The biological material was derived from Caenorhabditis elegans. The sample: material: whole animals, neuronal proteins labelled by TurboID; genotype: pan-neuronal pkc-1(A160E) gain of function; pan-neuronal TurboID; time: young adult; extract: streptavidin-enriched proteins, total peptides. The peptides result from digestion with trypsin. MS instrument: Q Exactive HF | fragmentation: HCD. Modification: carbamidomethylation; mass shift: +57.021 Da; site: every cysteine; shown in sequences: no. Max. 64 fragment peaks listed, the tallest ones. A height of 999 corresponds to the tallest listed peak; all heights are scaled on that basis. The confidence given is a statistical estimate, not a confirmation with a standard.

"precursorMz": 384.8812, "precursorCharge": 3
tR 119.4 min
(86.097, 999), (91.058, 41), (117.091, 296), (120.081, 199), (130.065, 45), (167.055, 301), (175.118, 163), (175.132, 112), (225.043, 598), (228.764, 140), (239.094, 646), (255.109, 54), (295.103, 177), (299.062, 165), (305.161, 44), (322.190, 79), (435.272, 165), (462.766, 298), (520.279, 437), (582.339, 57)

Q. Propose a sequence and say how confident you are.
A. IDRWFLFR
Certainty: 99%

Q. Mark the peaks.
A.
- 86.10: immonium L/I
- 120.08: immonium F
- 175.12: y1
- 305.16: y2-17
- 322.19: y2
- 435.27: y3
- 462.77: y6^2
- 520.28: y7^2
- 582.34: y4